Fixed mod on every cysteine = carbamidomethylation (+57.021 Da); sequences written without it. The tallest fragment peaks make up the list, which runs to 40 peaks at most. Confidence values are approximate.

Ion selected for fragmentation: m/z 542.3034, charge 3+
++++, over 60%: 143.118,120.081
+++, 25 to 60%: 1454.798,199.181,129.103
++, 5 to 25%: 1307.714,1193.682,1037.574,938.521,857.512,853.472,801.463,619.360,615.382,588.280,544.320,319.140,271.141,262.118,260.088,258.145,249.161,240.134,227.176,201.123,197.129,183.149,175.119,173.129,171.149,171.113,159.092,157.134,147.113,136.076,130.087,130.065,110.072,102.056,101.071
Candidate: GIFNGVVHWGLVAQK (confident)
Mods: none
Chemical formula: C77H117N21O18
Calculated monoisotopic mass: 1623.8885 Da
Precursor mass error: -0.1 ppm
Explained intensity: 67%
Bonds covered: 7 of 14
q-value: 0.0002
Protein match: Uncharacterized protein (Tb04.2L9.1000, Q581S0)
Location: 325-339
Residues the ladder does not order: G1-I2, G5-V7, G10-Q14
Labelled peaks:
mz,ion
147.11,y1
615.38,y6
801.46,y7
938.52,y8
1193.68,y11
1307.71,y12
1454.80,y13
171.11,b2
129.10,y1-H2O
130.09,y1-NH3
258.15,y2-NH3
143.12,a2
262.12,int(FN)
271.14,int(NGV)
319.14,int(FNG)
101.07,imm(Q)
110.07,imm(H)
120.08,imm(F)
159.09,imm(W)

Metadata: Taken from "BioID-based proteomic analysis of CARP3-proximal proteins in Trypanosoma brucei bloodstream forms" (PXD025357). This one is from Trypanosoma brucei. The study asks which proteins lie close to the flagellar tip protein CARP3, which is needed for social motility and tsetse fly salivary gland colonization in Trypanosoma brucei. Recorded for this sample: material: cells; time: bloodstream form. Digest: trypsin. Acquired on Q Exactive. These are deconvoluted peaks, so an ion of higher charge, the precursor included, can appear at its 1+ m/z.